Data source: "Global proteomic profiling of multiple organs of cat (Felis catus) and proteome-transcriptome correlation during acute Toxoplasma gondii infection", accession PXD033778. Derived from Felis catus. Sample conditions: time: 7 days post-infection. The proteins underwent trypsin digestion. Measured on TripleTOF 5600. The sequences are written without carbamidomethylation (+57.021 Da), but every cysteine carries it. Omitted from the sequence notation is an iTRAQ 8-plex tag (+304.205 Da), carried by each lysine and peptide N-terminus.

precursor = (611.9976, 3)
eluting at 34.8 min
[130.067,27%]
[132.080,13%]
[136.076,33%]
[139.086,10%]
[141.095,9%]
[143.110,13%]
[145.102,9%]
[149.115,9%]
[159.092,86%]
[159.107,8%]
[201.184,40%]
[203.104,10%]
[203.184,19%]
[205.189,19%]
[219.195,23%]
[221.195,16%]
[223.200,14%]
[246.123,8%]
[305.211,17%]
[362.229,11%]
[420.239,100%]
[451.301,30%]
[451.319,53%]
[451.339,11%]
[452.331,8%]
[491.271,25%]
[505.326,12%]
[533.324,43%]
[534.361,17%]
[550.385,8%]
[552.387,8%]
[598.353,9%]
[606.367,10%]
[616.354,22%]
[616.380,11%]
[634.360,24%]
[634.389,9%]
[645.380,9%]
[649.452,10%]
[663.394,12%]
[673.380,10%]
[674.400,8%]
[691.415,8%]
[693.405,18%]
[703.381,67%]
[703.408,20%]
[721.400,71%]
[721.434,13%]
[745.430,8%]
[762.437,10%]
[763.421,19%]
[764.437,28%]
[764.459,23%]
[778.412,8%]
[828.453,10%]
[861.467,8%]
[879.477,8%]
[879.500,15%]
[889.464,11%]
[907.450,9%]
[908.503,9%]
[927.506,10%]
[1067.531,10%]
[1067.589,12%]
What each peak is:
y1	451.319
y2	598.353
y4	828.453
y5	927.506
b1	420.239
b2	533.324
b3	634.360
b4	721.400
y3-CH4SO	663.394
b3-H2O	616.354
b4-H2O	703.381
b5-H2O	889.464
a2	505.326
a3	606.367
a4	693.405
imm. W	159.092
cleaved tag	305.211
Putative peptide: DLTSWVTEM(ox)K
Match probability: 99%
Runners-up: none in contention
Mods: oxidation on M9 | Elemental formula: C67[13C]14H132N18[15N]2O25S | Calculated mass: 1832.9804 Da | Precursor error: -5.1 ppm | Matched intensity: 47% | Backbone bonds with an ion: 8 of 9 | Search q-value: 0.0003 | Source protein: Spectrin alpha, non-erythrocytic 1 (SPTAN1, A0ABI8AFI9) | Organism: Felis catus | Neutral mass: 1832.971 Da | Residues the ladder does not order: T7-E8